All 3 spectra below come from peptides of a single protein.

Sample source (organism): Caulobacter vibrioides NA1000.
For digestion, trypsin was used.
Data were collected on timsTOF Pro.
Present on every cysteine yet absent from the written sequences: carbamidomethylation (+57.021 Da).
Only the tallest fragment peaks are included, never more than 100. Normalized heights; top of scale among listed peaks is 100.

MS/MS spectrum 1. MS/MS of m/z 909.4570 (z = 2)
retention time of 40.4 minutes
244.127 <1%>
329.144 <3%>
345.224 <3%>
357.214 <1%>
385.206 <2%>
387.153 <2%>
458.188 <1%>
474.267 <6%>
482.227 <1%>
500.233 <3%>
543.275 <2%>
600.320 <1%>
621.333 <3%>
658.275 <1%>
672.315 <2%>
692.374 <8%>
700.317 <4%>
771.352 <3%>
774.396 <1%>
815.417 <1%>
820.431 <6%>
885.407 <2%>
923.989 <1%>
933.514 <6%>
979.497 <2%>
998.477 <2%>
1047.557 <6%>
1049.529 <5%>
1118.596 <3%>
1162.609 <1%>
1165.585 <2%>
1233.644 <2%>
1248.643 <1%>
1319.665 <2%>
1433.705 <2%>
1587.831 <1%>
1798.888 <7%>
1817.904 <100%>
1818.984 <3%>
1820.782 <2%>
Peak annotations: 345.224 is y3, 357.214 is a4, 385.206 is b4, 387.153 is int(N[Deamidated]GVD), 474.267 is y4, 482.227 is b5-H2O, 500.233 is b5, 621.333 is y5, 672.315 is a7, 692.374 is y6, 700.317 is b7, 771.352 is b8, 820.431 is y7, 933.514 is y8, 998.477 is b10, 1047.557 is y9, 1118.596 is y10, 1433.705 is y13, 1817.904 is prec
Peptide: LN[Deamidated]GVDAEANLQAFELGR (confidence 95%)

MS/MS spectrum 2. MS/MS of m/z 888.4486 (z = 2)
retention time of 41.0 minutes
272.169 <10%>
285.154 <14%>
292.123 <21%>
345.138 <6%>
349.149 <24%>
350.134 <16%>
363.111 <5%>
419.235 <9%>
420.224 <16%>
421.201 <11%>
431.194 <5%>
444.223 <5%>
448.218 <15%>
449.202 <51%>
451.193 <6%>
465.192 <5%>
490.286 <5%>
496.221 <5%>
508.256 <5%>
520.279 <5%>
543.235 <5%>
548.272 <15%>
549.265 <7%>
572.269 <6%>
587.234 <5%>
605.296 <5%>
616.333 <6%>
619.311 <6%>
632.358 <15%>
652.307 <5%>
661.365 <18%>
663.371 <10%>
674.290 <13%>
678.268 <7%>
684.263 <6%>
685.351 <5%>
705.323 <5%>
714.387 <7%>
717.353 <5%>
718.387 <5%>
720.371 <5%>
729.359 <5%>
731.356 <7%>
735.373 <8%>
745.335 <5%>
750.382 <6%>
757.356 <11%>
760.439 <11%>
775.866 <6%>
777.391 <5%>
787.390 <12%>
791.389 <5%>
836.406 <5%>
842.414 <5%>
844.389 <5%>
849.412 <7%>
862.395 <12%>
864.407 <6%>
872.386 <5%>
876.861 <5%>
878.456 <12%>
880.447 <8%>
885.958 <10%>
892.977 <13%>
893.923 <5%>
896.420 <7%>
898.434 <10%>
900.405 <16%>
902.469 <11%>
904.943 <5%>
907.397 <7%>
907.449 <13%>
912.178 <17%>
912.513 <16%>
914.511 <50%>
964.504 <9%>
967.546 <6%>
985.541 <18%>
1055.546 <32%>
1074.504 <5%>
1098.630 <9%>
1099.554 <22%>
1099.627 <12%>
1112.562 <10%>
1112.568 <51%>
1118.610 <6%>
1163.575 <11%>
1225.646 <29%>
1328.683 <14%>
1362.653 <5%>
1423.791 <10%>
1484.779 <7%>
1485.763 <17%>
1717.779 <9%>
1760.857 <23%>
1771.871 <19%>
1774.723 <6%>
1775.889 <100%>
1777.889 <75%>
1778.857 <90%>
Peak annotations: 272.169 is y2, 349.149 is b3, 419.235 is y3, 420.224 is a4, 431.194 is b4-NH3, 448.218 is b4, 661.365 is y5, 678.268 is b6, 714.387 is y13++, 760.439 is y6, 844.389 is b8-H2O, 862.395 is b8, 914.511 is y8, 967.546 is y9-H2O, 985.541 is y9, 1098.630 is y10, 1099.627 is y10 isotope, 1328.683 is y12, 1484.779 is y14, 1775.889 is prec
Peptide: YQGVN[Deamidated]DLAPGVEIFPR (confidence 98%)

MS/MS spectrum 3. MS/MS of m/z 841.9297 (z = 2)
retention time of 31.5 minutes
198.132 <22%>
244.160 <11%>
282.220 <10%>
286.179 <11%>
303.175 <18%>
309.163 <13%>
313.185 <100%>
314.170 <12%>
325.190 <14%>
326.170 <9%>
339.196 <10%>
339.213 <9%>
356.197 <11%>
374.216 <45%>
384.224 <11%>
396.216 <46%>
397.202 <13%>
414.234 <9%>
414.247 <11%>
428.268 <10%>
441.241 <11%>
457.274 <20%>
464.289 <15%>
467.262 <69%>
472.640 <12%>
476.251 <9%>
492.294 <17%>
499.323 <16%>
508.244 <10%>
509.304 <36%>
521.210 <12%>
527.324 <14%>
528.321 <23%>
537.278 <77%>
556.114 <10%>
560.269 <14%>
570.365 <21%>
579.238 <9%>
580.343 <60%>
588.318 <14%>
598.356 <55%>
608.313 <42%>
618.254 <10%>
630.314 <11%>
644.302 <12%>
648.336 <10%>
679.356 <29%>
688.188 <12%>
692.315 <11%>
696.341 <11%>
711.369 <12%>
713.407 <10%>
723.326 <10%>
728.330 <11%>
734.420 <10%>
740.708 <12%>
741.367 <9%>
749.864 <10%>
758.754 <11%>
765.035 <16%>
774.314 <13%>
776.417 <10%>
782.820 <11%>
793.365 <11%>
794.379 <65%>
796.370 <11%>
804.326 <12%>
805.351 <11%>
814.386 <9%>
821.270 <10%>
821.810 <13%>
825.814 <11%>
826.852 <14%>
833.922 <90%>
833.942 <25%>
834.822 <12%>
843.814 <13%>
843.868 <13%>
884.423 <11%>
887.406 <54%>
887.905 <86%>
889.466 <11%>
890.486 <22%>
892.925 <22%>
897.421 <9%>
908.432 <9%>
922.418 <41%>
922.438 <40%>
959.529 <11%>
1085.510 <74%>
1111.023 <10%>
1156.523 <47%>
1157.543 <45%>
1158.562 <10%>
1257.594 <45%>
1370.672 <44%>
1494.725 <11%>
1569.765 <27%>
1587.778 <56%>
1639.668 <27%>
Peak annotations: 286.179 is int(LTA), 303.175 is y2, 313.185 is b3, 374.216 is y3, 414.234 is int(AQLT), 499.323 is a5, 509.304 is b5-H2O, 527.324 is b5, 537.278 is y4, 570.365 is a6, 580.343 is b6-H2O, 598.356 is b6, 608.313 is y5, 679.356 is y6, 741.367 is y13-NH3++, 749.864 is y13++, 794.379 is y7, 889.466 is b8, 922.438 is y8, 1085.510 is y9, 1156.523 is y10, 1257.594 is y11, 1370.672 is y12, 1569.765 is y14
Peptide: IAQLTAYQN[Deamidated]AAYAQR (confidence 98%)

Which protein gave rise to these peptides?
2-oxoacid ferredoxin oxidoreductase Vor (vor, A0A0H3CCR2).

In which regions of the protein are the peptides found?
YQGVNDLAPGVEIFPR (571-586), LNGVDAEANLQAFELGR (897-913), IAQLTAYQNAAYAQR (945-959).

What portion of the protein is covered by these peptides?
They cover 48 of 1146 residues (4%).